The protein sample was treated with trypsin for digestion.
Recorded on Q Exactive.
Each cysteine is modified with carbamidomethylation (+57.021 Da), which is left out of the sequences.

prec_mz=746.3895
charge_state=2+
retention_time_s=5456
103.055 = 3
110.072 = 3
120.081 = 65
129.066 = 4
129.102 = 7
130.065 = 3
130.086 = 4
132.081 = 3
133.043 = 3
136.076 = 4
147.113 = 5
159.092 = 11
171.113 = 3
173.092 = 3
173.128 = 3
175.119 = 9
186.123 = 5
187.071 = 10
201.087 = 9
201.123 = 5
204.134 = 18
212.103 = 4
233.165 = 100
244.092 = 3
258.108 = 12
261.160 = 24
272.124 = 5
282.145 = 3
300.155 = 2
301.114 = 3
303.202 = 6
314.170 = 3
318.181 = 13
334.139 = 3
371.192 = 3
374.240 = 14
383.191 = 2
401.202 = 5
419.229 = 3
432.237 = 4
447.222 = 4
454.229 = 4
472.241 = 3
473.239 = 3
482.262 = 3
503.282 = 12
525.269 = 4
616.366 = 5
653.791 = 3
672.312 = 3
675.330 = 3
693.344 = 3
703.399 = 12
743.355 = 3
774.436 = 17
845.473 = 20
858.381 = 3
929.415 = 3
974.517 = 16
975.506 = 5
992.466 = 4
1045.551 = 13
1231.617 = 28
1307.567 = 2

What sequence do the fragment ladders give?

In neutral form, the 2+ precursor at m/z 746.3895 has a mass of 1490.764 Da.

Beginning at water plus a proton (19.018), read the y ions from the C-terminus:
y1 147.113: +128.095 = K
y2 204.134: +57.021 = G
y3 303.202: +99.068 = V
y4 374.240: +71.038 = A
y5 503.282: +129.042 = E
y6 616.366: +113.084 = L/I
y7 703.399: +87.033 = S
y8 774.436: +71.037 = A
y9 845.473: +71.037 = A
y10 974.517: +129.044 = E
y11 1045.551: +71.034 = A
y 1231.617: +186.066 = a gap, perhaps W, or A + D, or E + G
Gap between the last y ion and the whole peptide (MH+): 260.15 = a gap, perhaps F + L/I

With a proton (1.007) as the starting point, the b ladder from the N-terminus reads:
b2 261.160: +260.153 = a gap, perhaps F + L/I
b3 318.181: +57.021 = G
b4 447.222: +129.041 = E

These singly charged ions give only part of the sequence: [260.153 Da]GEAEAASLEAVGK. Each L may be isoleucine.

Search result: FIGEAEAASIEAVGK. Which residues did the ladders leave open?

FI weighs 260.152, for the gap of 260.153.
Its calculated mass is 1490.762 Da, and the precursor gives 1490.764.

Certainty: near certain, 99%
Fragment assignments:
| m/z | ion |
|---|---|
| 147.113 | y1 |
| 204.134 | y2 |
| 303.202 | y3 |
| 374.240 | y4 |
| 503.282 | y5 |
| 616.366 | y6 |
| 703.399 | y7 |
| 774.436 | y8 |
| 845.473 | y9 |
| 974.517 | y10 |
| 1045.551 | y11 |
| 1231.617 | y13 |
| 261.160 | b2 |
| 318.181 | b3 |
| 447.222 | b4 |
| 129.102 | y1-H2O |
| 130.086 | y1-NH3 |
| 186.123 | y2-H2O |
| 233.165 | a2 |
| 419.229 | a4 |
| 171.113 | internal IG |
| 173.092 | internal EA-CO |
| 173.128 | internal SI-CO |
| 187.071 | internal GE |
| 201.087 | internal EA |
| 201.123 | internal SI |
| 258.108 | internal GEA |
| 272.124 | internal AEA |
| 282.145 | internal IGE-H2O |
| 300.155 | internal IGE |
| 314.170 | internal IEA |
| 371.192 | internal IGEA |
| 401.202 | internal ASIE |
| 120.081 | Imm-F |